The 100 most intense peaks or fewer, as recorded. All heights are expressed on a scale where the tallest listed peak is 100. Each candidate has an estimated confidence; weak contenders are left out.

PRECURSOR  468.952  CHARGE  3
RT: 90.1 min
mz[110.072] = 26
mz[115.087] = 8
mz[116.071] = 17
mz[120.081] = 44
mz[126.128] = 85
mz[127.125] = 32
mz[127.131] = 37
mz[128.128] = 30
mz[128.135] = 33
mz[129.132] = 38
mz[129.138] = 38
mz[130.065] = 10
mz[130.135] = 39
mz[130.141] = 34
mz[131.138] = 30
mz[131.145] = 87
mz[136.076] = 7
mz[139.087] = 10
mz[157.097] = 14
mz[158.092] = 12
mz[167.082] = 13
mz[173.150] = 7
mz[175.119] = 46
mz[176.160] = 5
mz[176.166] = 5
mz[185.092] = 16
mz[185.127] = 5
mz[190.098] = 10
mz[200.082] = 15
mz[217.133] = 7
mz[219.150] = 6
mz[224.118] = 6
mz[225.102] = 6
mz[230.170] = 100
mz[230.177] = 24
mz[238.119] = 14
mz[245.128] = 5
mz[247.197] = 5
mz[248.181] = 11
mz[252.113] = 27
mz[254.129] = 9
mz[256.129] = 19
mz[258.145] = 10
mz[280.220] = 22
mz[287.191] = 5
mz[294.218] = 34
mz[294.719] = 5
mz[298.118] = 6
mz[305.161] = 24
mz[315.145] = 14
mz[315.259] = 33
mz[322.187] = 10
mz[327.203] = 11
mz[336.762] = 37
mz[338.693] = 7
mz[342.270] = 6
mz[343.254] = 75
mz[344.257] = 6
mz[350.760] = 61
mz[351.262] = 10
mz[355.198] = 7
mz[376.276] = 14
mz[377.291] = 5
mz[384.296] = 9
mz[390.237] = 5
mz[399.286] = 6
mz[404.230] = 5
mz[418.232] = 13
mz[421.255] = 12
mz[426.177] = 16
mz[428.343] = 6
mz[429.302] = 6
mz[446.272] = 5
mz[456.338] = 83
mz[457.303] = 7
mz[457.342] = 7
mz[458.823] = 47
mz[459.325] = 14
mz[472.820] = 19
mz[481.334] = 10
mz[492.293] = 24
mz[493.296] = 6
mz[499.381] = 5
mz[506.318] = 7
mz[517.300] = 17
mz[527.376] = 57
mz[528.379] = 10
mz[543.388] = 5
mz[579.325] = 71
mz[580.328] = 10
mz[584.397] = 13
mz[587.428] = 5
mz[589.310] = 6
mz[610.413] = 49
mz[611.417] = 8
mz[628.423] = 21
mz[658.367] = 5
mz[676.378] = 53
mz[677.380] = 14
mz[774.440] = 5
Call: [TMT6plex]-ILATTPSAVFR (very high)
Modified residues: a TMT 6/10/11-plex tag on the N-terminus; Backbone bonds with an ion: 10 of 10; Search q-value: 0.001; Species: Homo sapiens; Precursor neutral mass: 1403.834 Da; Stretches of unproven order: none
Peaks accounted for: 175.119 [y1], 322.187 [y2], 421.255 [y3], 492.293 [y4], 579.325 [y5], 676.378 [y6], 338.693 [y6²⁺], 343.254 [b1], 456.338 [b2], 527.376 [b3], 628.423 [b4], 158.092 [y1-NH3], 305.161 [y2-NH3], 404.230 [y3-NH3], 658.367 [y6-H2O], 610.413 [b4-H2O], 315.259 [a1], 428.343 [a2], 499.381 [a3], 157.097 [PS-CO internal], 167.082 [PS-H2O internal], 185.092 [PS internal], 185.127 [LA internal], 238.119 [PSA-H2O internal], 256.129 [PSA internal], 258.145 [SAV internal], 355.198 [PSAV internal], 120.081 [F immonium], 230.170 [intact tag], 126.128 [reporter ion], 127.125 [reporter ion], 127.131 [reporter ion], 128.128 [reporter ion], 128.135 [reporter ion], 129.132 [reporter ion], 129.138 [reporter ion], 130.135 [reporter ion], 130.141 [reporter ion], 131.138 [reporter ion], 131.145 [reporter ion], 344.257 [b1 M+1], 457.342 [b2 M+1], 493.296 [y4 M+1], 528.379 [b3 M+1], 580.328 [y5 M+1], 611.417 [b4-H2O M+1], 677.380 [y6 M+1]

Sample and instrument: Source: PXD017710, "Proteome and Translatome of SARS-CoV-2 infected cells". organism=Homo sapiens. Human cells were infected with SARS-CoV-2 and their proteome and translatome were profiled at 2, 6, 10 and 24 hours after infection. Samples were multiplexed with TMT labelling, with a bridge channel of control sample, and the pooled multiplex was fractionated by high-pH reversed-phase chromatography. Sample details: run type: fraction series; material: cells; fraction: 8. The peptides come from proteins digested with trypsin. MS instrument: Q Exactive HF | fragmentation: HCD.